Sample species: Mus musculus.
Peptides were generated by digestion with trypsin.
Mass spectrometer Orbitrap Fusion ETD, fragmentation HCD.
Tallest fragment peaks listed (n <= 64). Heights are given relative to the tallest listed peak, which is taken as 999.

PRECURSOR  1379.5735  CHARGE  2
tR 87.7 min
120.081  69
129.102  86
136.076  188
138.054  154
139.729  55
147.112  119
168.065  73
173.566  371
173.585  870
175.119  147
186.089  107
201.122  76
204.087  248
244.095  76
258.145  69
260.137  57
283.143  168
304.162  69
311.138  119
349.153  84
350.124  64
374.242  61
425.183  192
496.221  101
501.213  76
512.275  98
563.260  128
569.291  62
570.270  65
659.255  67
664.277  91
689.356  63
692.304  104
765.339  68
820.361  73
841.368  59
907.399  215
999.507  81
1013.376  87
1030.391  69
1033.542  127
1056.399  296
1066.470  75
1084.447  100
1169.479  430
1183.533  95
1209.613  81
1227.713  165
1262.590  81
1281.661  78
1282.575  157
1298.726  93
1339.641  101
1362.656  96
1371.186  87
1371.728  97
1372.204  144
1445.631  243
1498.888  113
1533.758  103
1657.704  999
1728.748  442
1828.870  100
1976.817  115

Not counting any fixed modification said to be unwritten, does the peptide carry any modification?
Yes, as follows: methylthio (MMTS) blocking on C8 and methylthio (MMTS) blocking on C16.

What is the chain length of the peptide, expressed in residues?
Its length is 23 residues.

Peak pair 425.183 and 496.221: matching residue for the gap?
That is a gap of 71.038, so it matches alanine (A) (residue mass 71.037).

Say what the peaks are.
- y1 +R, 175.119
- y2 +E, 304.162
- y4 +MQ, 563.260
- y5 +E, 692.304
- y6 +Q, 820.361
- y7 +S, 907.399
- y8 +C[Methylthio], 1056.399
- y9 +L, 1169.479
- y10 +I, 1282.575
- y11 +Y, 1445.631
- y13 +PD, 1657.704
- y14 +A, 1728.748
- y16 +C[Methylthio]V, 1976.817
- b2 +YF, 311.138
- b3 +N, 425.183
- b4 +A, 496.221
- b6-NH3, 664.277
- b9-NH3, 1013.376
- a2, 283.143
- internal-NA, 186.089
- internal-TC[Methylthio]V, 350.124
- imm(F), 120.081
- imm(Y), 136.076

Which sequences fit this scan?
{"YFNAGQTC[Methylthio]VAPDYILC[Methylthio]SQEMQER": 0.99}

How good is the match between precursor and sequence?
Theoretical m/z = 1379.5755, thus error = -1.5 ppm.

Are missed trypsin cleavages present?
Zero missed sites.

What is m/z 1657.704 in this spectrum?
Ion: y13. m/z: 1657.704. Corresponds to the last 13 residues (PDYILCSQEMQER), charge 1+.

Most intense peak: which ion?
The signal at m/z 1657.704 is annotated y13: the last 13 residues (PDYILCSQEMQER), charge 1+.